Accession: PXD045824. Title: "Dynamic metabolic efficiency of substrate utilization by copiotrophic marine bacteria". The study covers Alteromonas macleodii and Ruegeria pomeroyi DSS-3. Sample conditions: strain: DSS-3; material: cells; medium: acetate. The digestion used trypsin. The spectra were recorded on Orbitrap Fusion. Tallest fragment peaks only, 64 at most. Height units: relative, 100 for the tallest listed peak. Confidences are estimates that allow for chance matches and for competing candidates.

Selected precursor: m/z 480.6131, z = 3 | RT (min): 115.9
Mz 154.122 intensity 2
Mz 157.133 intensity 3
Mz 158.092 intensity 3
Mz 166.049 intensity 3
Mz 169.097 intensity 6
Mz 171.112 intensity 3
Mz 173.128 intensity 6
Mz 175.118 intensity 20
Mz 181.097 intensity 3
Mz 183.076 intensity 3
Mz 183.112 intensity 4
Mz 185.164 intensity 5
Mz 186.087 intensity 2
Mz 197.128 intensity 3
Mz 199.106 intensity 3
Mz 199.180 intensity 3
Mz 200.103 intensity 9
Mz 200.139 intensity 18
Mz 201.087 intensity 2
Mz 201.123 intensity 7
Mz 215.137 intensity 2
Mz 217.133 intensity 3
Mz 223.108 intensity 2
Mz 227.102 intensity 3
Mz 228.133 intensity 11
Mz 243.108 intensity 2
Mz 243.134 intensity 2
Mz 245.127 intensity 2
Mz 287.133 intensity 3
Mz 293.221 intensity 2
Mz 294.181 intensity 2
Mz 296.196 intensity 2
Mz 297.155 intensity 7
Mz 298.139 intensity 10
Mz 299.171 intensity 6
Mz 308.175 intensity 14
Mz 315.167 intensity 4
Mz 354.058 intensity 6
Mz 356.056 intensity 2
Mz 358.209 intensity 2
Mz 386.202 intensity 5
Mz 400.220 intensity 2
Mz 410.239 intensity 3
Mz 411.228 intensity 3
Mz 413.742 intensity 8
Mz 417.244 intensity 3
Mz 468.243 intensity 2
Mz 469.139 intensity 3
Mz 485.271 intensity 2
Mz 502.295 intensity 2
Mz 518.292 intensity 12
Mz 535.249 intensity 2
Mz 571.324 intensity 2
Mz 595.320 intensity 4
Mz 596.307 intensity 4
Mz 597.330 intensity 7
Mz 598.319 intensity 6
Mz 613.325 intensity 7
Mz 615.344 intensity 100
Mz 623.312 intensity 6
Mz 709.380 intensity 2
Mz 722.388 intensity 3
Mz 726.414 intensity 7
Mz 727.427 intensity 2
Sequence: NLSLGQLVPTLER (high)
Modifications: none
Elemental formula: C63H110N18O20
Precursor error: +2.1 ppm
Bond coverage: 9 of 12
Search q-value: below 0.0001
Neutral mass: 1438.817 Da
Order taken from the database: N1-L2, L4-G5, L11-E12
Peak assignments:
175.118 → y1
417.244 → y3
518.292 → y4
615.344 → y5
308.175 → y5++
228.133 → b2
315.167 → b3
485.271 → b5
613.325 → b6
726.414 → b7
158.092 → y1-NH3
287.133 → y2-NH3
400.220 → y3-NH3
597.330 → y5-H2O
598.319 → y5-NH3
299.171 → y5-H2O++
297.155 → b3-H2O
298.139 → b3-NH3
410.239 → b4-H2O
411.228 → b4-NH3
468.243 → b5-NH3
595.320 → b6-H2O
596.307 → b6-NH3
709.380 → b7-NH3
200.139 → a2
171.112 → internal LG
173.128 → internal LS-CO
181.097 → internal PT-H2O
183.112 → internal LS-H2O
186.087 → internal GQ
197.128 → internal VP
199.106 → internal PT
201.123 → internal LS
215.137 → internal TL
243.134 → internal LE
386.202 → internal SLGQ